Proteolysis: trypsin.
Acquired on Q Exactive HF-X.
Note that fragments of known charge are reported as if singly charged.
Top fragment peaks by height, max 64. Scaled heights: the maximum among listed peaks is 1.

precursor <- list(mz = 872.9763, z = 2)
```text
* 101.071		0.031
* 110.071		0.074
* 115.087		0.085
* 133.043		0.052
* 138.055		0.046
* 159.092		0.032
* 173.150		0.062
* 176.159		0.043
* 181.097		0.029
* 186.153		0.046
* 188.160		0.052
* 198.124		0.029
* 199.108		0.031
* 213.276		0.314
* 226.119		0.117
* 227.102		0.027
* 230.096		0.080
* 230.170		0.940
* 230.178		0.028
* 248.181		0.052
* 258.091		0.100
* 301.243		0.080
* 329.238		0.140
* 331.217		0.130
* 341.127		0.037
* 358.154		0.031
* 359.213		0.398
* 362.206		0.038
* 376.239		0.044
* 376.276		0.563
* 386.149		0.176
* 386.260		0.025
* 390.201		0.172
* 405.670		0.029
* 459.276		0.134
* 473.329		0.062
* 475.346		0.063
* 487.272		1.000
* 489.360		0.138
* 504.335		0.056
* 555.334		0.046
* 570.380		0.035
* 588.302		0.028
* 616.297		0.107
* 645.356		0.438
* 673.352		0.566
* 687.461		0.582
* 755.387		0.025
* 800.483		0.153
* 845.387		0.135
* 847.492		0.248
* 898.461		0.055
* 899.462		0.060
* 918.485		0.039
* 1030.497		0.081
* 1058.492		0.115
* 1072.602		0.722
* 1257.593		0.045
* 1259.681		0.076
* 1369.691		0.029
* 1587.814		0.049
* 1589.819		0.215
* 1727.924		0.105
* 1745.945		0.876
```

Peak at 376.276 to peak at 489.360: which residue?
That is a gap of 113.084, so it matches leucine or isoleucine (L/I) (residue mass 113.084).

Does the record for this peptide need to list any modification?
Yes. To report: a TMT 6/10/11-plex tag on the N-terminus, carbamidomethylation on C6 and a TMT 6/10/11-plex tag on K10.

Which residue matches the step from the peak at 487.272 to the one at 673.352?
gap=186.080; residue=tryptophan (W); residue mass=186.079

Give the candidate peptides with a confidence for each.
#1 (+229.16)-EQWPQC(+57.02)PTIK(+229.16): 99%

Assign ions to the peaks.
101.071 imm(Q)
133.043 imm(C(cam))
159.092 imm(W)
181.097 int. PT-H2O
198.124 int. PQ-CO
199.108 int. PT
226.119 int. PQ
230.096 int. C(+57.02)P-CO
230.170 cleaved tag
258.091 int. C(+57.02)P
331.217 a1+
359.213 b1+
376.276 y1+
386.149 int. PQC(+57.02)
459.276 a2+
487.272 b2+
489.360 y2+
645.356 a3+
673.352 b3+
687.461 y4+
847.492 y5+
898.461 b5+
899.462 b5+ isotope
1030.497 a6+
1058.492 b6+
1072.602 y7+

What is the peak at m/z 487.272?
The peak at m/z 487.272 is the ion b2+, which here means the first 2 residues (EQ), charge 1+.

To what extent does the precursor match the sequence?
The calculated m/z is 872.9765, so the error is -0.2 ppm.